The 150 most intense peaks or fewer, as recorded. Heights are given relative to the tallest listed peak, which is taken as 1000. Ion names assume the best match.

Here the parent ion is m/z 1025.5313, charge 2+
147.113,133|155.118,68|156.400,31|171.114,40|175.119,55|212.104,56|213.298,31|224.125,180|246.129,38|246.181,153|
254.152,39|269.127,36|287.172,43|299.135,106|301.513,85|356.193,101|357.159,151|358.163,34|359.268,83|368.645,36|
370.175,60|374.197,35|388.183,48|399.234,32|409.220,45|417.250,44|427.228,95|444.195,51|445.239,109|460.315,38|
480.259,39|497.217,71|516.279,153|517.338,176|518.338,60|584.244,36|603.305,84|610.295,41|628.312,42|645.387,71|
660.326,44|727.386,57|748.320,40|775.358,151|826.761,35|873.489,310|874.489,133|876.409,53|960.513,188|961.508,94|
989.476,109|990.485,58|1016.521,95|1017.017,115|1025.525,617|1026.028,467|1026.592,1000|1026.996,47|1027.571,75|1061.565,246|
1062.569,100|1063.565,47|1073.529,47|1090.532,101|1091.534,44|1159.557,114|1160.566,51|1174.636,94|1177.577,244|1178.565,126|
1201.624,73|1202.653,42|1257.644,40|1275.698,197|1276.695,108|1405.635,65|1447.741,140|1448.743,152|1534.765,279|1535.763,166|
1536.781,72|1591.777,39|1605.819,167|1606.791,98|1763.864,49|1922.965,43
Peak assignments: 147.113 -> y1 +K; 246.181 -> y2 +V; 359.268 -> y3 +I; 460.315 -> y4 +T; 517.338 -> y5 +G; 645.387 -> y6 +Q; 873.489 -> y8 +PM; 960.513 -> y9 +S; 1061.565 -> y10 +T; 1174.636 -> y11 +L; 1275.698 -> y12 +T; 1447.741 -> y14 +GD; 1534.765 -> y15 +S; 1605.819 -> y16 +A; 1763.864 -> y18 +SA; 287.172 -> b3 +KSA; 374.197 -> b4 +S; 445.239 -> b5 +A; 516.279 -> b6 +A; 603.305 -> b7 +S; 660.326 -> b8 +G; 775.358 -> b9 +D; 876.409 -> b10 +T; 989.476 -> b11 +L; 1090.532 -> b12 +T; 1177.577 -> b13 +S; 1405.635 -> b15 +PM; 356.193 -> b4-H2O; 427.228 -> b5-H2O; 1073.529 -> b12-NH3; 1159.557 -> b13-H2O; 1016.521 -> prec-H2O++; 1025.525 -> prec++; 357.159 -> PMQ internal; 628.312 -> PMQGTI internal; 358.163 -> PMQ internal isotope; 518.338 -> y5 isotope; 874.489 -> y8 isotope; 961.508 -> y9 isotope; 990.485 -> b11 isotope; 1017.017 -> prec-H2O++ isotope; 1026.028 -> prec++ isotope; 1062.569 -> y10 isotope; 1063.565 -> y10 2nd isotope; 1091.534 -> b12 isotope; 1160.566 -> b13-H2O isotope; 1276.695 -> y12 isotope; 1448.743 -> y14 isotope; 1535.763 -> y15 isotope
ID: KSASAASGDTLTSPMQGTIVK
P(correct): 99%
Could also be: n/a
Modifications: none; Elemental formula: C85H148N24O32S; Calculated monoisotopic mass: 2049.0412 Da; Cleavages seen: 17 of 20; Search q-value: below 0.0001; Measured neutral mass: 2049.048 Da

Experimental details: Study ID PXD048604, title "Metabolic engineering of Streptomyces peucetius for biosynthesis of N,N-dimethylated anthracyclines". The sample derives from Streptomyces peucetius subsp. caesius. For digestion, trypsin was used. Instrument = Q Exactive HF; fragmentation = HCD.